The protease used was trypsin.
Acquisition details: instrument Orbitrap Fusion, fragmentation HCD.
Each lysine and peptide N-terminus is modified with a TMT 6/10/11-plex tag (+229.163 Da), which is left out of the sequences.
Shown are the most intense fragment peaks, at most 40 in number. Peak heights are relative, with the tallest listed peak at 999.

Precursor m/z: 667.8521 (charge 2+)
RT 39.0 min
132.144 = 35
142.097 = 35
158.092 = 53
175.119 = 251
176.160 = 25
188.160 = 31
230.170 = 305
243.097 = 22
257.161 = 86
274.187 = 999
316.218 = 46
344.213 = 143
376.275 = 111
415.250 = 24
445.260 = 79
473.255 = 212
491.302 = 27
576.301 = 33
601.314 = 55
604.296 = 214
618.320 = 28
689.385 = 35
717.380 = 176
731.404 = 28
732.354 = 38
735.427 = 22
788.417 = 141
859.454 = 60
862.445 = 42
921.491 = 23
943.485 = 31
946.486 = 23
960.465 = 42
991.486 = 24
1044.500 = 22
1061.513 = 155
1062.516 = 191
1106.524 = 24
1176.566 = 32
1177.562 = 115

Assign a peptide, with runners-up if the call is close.
NEMLAASDVR
Confidence in the match: 99%
Competing matches: nothing close

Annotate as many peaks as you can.
mz,ion
175.119,y1
274.187,y2
618.320,y6
731.404,y7
862.445,y8
991.486,y9
344.213,b1
473.255,b2
604.296,b3
717.380,b4
788.417,b5
859.454,b6
946.486,b7
1061.513,b8
158.092,y1-NH3
257.161,y2-NH3
316.218,a1
445.260,a2
576.301,a3
689.385,a4
230.170,whole tag
1062.516,b8 isotope

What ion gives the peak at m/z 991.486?
Peak at m/z 991.486, assigned y9: the last 9 residues (EMLAASDVR), charge 1+.

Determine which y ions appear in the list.
y1, y2, y6, y7, y8 and y9.